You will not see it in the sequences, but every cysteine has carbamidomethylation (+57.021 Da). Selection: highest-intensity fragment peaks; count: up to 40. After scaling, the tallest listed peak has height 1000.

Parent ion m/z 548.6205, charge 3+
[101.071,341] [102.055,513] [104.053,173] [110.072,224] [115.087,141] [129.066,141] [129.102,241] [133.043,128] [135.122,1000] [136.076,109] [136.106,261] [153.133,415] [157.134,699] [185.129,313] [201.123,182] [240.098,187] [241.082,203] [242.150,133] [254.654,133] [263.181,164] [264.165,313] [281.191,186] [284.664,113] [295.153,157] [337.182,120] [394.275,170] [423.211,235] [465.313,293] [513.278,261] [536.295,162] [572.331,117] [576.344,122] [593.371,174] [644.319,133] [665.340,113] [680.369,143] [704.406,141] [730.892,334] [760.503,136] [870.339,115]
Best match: CK[+6.0201]QLEEEQQALQK[+6.0201] - near certain
PTMs: a heavy SILAC label on K2 and a heavy SILAC label on K13
Elemental formula: C55[13C]12H114N20O25S
Theoretical neutral mass: 1642.8387 Da
Precursor mass error: +0.6 ppm
Share of listed intensity explained: 53%
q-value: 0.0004
Protein: Tropomyosin beta chain (Tpm2, P58774)
Residues: 36-48
Residues the ladder does not order: C1-K2, E6-Q8
Peak assignments:
[101.071,341](immonium Q) [102.055,513](immonium E) [104.053,173](n/a) [110.072,224](n/a) [115.087,141](n/a) [129.066,141](n/a) [129.102,241](n/a) [133.043,128](a1) [135.122,1000](y1-18) [136.076,109](n/a) [136.106,261](y1-17) [153.133,415](y1) [157.134,699](n/a) [185.129,313](n/a) [201.123,182](n/a) [240.098,187](n/a) [241.082,203](n/a) [242.150,133](n/a) [254.654,133](n/a) [263.181,164](y2-18) [264.165,313](y2-17) [281.191,186](y2) [284.664,113](n/a) [295.153,157](b2) [337.182,120](n/a) [394.275,170](y3) [423.211,235](b3) [465.313,293](y4) [513.278,261](n/a) [536.295,162](b4) [572.331,117](n/a) [576.344,122](y5-17) [593.371,174](y5) [644.319,133](n/a) [665.340,113](b5) [680.369,143](n/a) [704.406,141](y6-17) [730.892,334](n/a) [760.503,136](n/a) [870.339,115](n/a)

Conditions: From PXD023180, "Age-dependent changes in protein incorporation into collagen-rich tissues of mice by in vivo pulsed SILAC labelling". The sample was prepared from Mus musculus. The sample: treatment: pulsed SILAC heavy lysine diet. Proteolytic enzyme: trypsin. Fragmented using HCD.